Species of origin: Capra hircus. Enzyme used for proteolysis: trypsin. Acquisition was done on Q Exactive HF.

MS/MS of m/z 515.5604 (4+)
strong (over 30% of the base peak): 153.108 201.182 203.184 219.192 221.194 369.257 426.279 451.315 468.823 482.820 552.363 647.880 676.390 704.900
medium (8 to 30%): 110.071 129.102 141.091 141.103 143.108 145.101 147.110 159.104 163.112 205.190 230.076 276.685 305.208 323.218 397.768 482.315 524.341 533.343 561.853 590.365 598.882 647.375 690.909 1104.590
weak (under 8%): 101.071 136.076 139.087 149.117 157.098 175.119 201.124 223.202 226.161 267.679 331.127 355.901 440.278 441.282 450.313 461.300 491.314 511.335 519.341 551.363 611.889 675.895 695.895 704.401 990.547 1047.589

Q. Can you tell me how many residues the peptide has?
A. Peptide length = 13 residues.

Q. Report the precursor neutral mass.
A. A neutral mass of 2058.212 Da follows from (m/z − 1.00728) × 4.

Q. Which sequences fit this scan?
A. (itraq8)-K(itraq8)GGLTGGDGGVTK(itraq8) [confident]

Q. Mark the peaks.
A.
129.102 internal GV-CO
157.098 internal GV
201.124 internal VT
226.161 y1++
230.076 internal GGD
267.679 y2-H2O++
276.685 y2++
305.208 whole tag
369.257 b1++
397.768 b2++
426.279 b3++
451.315 y1
482.820 b4++
524.341 b5-H2O++
533.343 b5++
552.363 y2
561.853 b6++
590.365 b7++
647.880 b8++
676.390 b9++
695.895 b10-H2O++
704.900 b10++

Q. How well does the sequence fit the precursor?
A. The expected m/z is 515.5623, making the error -3.7 ppm.

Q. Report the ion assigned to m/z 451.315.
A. Identity of m/z 451.315: y1 - the last residue (K), charge 1+.

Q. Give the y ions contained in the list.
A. y1 and y2.